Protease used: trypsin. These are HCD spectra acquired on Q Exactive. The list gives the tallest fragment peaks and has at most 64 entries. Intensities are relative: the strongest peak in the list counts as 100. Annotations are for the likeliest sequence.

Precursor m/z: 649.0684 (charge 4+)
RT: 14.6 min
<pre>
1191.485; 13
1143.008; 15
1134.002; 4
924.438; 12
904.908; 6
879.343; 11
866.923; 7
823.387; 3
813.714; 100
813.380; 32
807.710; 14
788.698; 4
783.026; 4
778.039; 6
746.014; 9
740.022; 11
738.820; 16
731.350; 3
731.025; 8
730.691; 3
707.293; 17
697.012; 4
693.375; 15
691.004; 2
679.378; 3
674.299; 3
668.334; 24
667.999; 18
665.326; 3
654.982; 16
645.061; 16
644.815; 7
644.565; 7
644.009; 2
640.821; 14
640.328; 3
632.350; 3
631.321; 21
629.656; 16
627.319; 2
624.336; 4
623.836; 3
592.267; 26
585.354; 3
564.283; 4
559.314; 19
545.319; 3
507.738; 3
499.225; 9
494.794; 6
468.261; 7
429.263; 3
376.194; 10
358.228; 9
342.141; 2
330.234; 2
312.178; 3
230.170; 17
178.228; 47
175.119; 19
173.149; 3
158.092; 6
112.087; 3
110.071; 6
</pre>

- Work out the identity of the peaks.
  175.119: y1, 376.194: y3, 592.267: y5, 707.293: y6, 879.343: y8, 1191.485: y11, 674.299: y12 2+, 738.820: y13 2+, 654.982: y15 3+, 746.014: y18 3+, 358.228: b1, 429.263: b2, 631.321: b4, 494.794: b5 2+, 559.314: b6 2+, 623.836: b7 2+, 468.261: b8 3+, 629.656: b13 3+, 667.999: b14 3+, 697.012: b15 3+, 740.022: b16 3+, 778.039: b17 3+, 158.092: y1-NH3, 693.375: b8-NH3 2+, 330.234: a1, 644.565: precursor-H2O 4+, 644.815: precursor-NH3 4+, 112.087: imm R-NH3, 230.170: intact tag, 624.336: b7 2+ isotope, 645.061: precursor-NH3 4+ isotope, 668.334: b14 3+ isotope

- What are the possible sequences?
  (tmt)-QASDK(tmt)EERPSQGDDSENSR
Assignment confidence: almost certain, 99%